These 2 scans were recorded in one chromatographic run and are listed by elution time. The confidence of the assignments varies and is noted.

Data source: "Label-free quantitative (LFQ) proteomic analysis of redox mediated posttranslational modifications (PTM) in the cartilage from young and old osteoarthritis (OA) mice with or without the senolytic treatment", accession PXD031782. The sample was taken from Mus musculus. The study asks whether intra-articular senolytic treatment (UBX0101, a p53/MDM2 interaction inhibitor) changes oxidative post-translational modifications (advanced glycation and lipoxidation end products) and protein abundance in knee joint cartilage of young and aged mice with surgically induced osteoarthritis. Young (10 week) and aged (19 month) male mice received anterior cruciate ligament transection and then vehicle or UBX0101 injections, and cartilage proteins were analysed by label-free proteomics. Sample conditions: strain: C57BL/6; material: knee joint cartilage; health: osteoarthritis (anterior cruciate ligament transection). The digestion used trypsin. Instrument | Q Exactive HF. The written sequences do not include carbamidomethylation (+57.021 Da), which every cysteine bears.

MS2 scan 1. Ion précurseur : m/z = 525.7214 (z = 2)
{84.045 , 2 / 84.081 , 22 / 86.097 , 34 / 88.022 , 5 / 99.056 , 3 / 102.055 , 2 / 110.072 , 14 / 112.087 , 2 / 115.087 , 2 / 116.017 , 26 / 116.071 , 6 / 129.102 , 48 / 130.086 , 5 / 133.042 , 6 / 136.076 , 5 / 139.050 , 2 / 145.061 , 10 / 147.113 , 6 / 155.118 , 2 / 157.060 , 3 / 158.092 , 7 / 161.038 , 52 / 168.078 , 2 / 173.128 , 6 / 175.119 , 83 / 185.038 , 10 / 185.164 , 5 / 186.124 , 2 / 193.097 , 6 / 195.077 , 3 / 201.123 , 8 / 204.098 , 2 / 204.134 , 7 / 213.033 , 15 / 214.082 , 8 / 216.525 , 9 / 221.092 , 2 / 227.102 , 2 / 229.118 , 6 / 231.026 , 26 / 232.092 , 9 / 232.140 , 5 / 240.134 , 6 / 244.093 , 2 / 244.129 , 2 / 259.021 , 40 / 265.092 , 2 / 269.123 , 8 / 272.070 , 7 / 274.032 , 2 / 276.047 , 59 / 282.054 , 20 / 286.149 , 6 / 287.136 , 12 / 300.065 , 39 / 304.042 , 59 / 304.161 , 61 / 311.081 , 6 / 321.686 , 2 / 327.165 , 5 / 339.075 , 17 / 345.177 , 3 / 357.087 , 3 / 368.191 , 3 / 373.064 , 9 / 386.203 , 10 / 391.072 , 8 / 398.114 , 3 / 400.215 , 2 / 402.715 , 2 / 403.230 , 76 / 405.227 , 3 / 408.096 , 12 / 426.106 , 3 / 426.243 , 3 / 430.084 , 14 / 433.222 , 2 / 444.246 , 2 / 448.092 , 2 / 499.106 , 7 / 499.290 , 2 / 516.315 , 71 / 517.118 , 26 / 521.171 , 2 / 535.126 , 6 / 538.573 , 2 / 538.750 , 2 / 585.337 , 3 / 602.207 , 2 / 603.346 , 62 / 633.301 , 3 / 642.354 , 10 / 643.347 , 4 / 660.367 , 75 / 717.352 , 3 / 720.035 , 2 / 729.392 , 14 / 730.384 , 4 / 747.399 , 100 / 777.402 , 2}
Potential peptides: no peptide assigned

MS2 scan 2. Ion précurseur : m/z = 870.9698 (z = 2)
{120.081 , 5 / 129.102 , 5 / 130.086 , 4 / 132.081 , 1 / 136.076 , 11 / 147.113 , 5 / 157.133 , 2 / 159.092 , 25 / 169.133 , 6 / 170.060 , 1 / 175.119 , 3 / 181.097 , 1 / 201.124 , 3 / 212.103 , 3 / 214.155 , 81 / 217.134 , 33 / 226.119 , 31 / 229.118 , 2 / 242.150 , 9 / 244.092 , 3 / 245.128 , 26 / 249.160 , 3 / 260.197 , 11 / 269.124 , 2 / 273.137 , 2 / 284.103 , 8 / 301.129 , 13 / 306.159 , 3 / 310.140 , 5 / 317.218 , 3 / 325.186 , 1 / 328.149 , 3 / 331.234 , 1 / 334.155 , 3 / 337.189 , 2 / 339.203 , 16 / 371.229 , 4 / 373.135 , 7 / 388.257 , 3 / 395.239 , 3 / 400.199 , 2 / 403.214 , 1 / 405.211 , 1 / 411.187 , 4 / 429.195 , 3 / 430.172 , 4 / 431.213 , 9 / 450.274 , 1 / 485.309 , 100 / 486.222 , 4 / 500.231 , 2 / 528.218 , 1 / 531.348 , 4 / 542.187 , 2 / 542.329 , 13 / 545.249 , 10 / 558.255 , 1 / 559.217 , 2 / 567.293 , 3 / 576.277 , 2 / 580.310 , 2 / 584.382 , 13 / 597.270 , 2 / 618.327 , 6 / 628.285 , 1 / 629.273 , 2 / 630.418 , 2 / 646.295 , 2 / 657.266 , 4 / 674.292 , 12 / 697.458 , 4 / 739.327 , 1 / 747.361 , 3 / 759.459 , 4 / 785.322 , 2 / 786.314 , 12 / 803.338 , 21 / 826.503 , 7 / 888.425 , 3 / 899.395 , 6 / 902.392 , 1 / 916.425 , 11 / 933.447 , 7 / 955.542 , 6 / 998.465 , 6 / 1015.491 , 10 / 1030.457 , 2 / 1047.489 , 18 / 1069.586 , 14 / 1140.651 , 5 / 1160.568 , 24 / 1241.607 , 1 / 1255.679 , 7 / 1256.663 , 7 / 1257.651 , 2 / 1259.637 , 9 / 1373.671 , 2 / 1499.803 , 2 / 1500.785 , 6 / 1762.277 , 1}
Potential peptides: no confident match